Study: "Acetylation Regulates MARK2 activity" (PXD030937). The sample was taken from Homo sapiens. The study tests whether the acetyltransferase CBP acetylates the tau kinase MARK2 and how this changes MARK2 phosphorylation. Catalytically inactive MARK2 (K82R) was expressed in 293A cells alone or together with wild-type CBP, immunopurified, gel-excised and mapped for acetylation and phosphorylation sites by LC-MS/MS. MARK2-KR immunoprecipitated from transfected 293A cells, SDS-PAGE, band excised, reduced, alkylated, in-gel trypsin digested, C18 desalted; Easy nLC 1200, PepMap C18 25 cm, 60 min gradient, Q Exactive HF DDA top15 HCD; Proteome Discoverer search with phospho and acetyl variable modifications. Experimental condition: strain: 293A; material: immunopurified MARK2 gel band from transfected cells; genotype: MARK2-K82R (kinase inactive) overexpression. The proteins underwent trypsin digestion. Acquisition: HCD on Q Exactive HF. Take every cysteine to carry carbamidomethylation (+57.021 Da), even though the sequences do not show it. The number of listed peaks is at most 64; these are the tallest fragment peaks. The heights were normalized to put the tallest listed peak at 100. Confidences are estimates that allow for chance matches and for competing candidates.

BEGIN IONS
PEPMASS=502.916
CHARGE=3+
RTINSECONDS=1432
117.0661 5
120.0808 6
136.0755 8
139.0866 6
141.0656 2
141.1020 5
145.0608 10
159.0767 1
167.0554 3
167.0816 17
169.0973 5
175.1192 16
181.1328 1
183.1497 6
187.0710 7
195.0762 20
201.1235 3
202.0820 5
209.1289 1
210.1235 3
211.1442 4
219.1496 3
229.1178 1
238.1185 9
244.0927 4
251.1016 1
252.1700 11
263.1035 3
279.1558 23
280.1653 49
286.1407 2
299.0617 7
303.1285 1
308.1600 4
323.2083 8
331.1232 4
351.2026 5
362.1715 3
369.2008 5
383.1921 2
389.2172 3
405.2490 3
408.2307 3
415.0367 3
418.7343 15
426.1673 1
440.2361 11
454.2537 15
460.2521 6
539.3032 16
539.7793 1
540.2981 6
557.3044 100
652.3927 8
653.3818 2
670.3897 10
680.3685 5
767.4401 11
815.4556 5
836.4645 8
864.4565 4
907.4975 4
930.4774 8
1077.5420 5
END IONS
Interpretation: SGGEVFDYLVAHGR (prob. 99%)
Mods: none | Explained intensity: 24% | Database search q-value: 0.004
Peak identities:
- 175.1192: y1
- 369.2008: y3
- 440.2361: y4
- 539.3032: y5
- 652.3927: y6
- 815.4556: y7
- 408.2307: y7^2
- 930.4774: y8
- 1077.5420: y9
- 145.0608: b2
- 202.0820: b3
- 331.1232: b4
- 117.0661: a2
- 303.1285: a4
- 244.0927: int GGE
- 286.1407: int GEV
- 362.1715: int VFD
- 426.1673: int FDY
- 120.0808: imm(F)
- 136.0755: imm(Y)